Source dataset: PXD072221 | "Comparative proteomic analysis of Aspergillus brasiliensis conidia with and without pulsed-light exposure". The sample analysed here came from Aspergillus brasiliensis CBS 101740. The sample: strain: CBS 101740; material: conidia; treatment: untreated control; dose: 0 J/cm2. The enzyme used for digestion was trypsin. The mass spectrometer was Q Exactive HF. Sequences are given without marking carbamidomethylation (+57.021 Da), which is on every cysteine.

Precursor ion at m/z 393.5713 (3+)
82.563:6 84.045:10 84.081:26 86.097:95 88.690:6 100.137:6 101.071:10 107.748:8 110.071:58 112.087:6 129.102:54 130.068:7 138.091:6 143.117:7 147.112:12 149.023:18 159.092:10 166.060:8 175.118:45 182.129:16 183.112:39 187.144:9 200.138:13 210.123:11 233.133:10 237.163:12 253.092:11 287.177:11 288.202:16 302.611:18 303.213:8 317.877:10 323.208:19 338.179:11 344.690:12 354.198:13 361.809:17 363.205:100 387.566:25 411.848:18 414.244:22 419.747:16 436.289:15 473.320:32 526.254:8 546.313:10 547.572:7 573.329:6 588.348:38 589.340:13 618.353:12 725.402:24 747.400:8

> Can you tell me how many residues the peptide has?
Number of residues: 10.

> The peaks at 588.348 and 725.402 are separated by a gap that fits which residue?
The match is histidine (H): gap 137.054, residue mass 137.059.

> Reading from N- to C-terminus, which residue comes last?
Residue: arginine (R).

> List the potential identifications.
QVIIHDGKIR
P(correct): 0.99
Next best: none in contention

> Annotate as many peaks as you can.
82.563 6 ?
84.045 10 Q-NH3 immonium
84.081 26 K-NH3 immonium
86.097 95 L/I immonium
88.690 6 ?
100.137 6 ?
101.071 10 a1
107.748 8 ?
110.071 58 H immonium
112.087 6 R-NH3 immonium
129.102 54 ?
130.068 7 ?
138.091 6 ?
143.117 7 ?
147.112 12 ?
149.023 18 ?
159.092 10 ?
166.060 8 ?
175.118 45 y1
182.129 16 ?
183.112 39 ?
187.144 9 ?
200.138 13 a2
210.123 11 b2-H2O
233.133 10 ?
237.163 12 y4²⁺
253.092 11 int HD
287.177 11 b5-H2O²⁺
288.202 16 y2
302.611 18 ?
303.213 8 ?
317.877 10 ?
323.208 19 b3-H2O
338.179 11 ?
344.690 12 b6-H2O²⁺
354.198 13 y6-H2O²⁺
361.809 17 ?
363.205 100 y6²⁺
387.566 25 prec-H2O³⁺
411.848 18 ?
414.244 22 ?
419.747 16 y7²⁺
436.289 15 b4-H2O
473.320 32 y4
526.254 8 ?
546.313 10 ?
547.572 7 ?
573.329 6 ?
588.348 38 y5
589.340 13 ?
618.353 12 ?
725.402 24 y6
747.400 8 ?

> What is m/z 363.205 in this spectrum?
Identity of m/z 363.205: y6²⁺ - the last 6 residues (HDGKIR), charge 2+.

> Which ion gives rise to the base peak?
The m/z 363.205 peak is y6²⁺, meaning the last 6 residues (HDGKIR), charge 2+.

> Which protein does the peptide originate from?
Oxidoreductase molybdopterin-binding domain-containing protein (ASPBRDRAFT_173972, A0A1L9UNY7), residues 415 to 424.

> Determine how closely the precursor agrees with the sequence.
The error is -0.9 ppm relative to the theoretical m/z of 393.5717.